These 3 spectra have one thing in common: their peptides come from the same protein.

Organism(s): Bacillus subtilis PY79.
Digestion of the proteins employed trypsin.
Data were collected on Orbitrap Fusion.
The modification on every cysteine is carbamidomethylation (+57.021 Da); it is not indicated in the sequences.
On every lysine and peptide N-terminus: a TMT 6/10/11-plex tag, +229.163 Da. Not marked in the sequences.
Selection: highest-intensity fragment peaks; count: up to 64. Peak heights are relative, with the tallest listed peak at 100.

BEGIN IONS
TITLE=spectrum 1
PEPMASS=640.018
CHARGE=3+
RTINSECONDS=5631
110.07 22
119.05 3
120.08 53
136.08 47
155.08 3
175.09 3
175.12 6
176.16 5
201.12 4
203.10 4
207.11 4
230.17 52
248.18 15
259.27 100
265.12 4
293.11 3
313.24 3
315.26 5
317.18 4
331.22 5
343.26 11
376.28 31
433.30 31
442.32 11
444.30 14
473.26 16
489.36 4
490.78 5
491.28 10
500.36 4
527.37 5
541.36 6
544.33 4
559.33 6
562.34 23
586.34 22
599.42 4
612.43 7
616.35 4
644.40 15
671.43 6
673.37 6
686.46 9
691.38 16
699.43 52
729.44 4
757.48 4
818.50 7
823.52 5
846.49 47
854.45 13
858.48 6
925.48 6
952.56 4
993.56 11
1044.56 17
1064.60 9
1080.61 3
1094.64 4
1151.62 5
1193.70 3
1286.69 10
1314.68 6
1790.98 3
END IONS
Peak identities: 120.08 -> imm F, 699.43 -> b5, 230.17 -> intact tag, 846.49 -> b6, 136.08 -> imm Y, 433.30 -> y2, 376.28 -> y1, 562.34 -> y3, 586.34 -> b4, 473.26 -> b3, 691.38 -> y4, 854.45 -> y5, 993.56 -> b7, 1064.60 -> b8, 818.50 -> a6, 673.37 -> y4-H2O, 925.48 -> y6, 671.43 -> a5, 544.33 -> y3-H2O, 265.12 -> internal-YE-CO, 293.11 -> internal-YE
Best hit: AGDLLFFAYEEGK [99%]

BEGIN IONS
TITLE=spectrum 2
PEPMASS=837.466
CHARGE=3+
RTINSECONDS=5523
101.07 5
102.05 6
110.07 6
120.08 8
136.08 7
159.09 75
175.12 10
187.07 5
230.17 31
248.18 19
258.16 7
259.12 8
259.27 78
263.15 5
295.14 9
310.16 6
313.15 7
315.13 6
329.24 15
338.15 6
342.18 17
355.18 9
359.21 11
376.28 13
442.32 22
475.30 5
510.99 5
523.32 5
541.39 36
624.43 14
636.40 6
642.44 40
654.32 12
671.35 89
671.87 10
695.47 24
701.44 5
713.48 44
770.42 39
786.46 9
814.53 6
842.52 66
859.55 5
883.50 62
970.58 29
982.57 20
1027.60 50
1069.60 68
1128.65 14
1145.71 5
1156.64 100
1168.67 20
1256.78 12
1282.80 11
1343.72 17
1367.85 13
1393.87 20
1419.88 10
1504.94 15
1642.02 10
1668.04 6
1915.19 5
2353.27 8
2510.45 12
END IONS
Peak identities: 1156.64 -> b9, 671.35 -> y6, 159.09 -> imm W, 1069.60 -> y10, 842.52 -> b6, 883.50 -> y8, 1027.60 -> b8, 713.48 -> b5, 642.44 -> b4, 770.42 -> y7, 541.39 -> b3, 230.17 -> intact tag, 970.58 -> b7, 695.47 -> b5-H2O, 442.32 -> b2, 1168.67 -> y11, 982.57 -> y9, 342.18 -> y3-NH3, 329.24 -> b1, 624.43 -> b4-H2O, 1128.65 -> a9, 654.32 -> y6-NH3, 359.21 -> y3, 175.12 -> y1, 295.14 -> internal-PSQ-H2O, 313.15 -> internal-PSQ, 814.53 -> a6, 102.05 -> imm E, 315.13 -> internal-EQG, 187.07 -> internal-GE, 101.07 -> imm Q
Best hit: VLVTAEQGEWVSVIVPSQPSR [99%]

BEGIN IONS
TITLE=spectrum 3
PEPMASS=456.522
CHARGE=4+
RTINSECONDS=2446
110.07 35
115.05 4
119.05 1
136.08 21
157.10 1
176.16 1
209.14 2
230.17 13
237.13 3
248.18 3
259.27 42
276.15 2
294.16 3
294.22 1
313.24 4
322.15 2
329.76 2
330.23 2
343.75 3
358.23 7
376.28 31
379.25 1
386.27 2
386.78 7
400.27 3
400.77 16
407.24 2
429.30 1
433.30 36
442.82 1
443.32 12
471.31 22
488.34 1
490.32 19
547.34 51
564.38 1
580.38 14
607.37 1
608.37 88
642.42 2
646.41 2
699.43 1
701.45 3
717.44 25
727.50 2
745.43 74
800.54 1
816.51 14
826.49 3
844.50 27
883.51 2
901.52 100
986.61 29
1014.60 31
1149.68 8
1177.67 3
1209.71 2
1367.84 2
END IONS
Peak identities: 901.52 -> b7, 608.37 -> b4, 745.43 -> b5, 547.34 -> y4, 433.30 -> y2, 110.07 -> imm H, 376.28 -> y1, 1014.60 -> b8, 986.61 -> a8, 844.50 -> b6, 717.44 -> a5, 471.31 -> b3, 136.08 -> imm Y, 490.32 -> y3, 580.38 -> a4, 816.51 -> a6, 230.17 -> intact tag, 443.32 -> a3, 1149.68 -> a9, 358.23 -> b2, 115.05 -> internal-GG, 1177.67 -> b9, 826.49 -> b6-H2O, 237.13 -> internal-HV, 294.16 -> internal-HVG, 209.14 -> internal-HV-CO, 646.41 -> y5, 407.24 -> internal-HVGL, 330.23 -> a2, 883.51 -> b7-H2O, 157.10 -> internal-VG
Best hit: GAIHHVGLYVGGGK [99%]

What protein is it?
Gamma-D-glutamyl-L-lysine dipeptidyl-peptidase (ykfC, O35010).

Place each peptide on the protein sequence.
VLVTAEQGEWVSVIVPSQPSR (64-84), AGDLLFFAYEEGK (236-248), GAIHHVGLYVGGGK (249-262).

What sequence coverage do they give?
Coverage = 48/296 residues = 16%.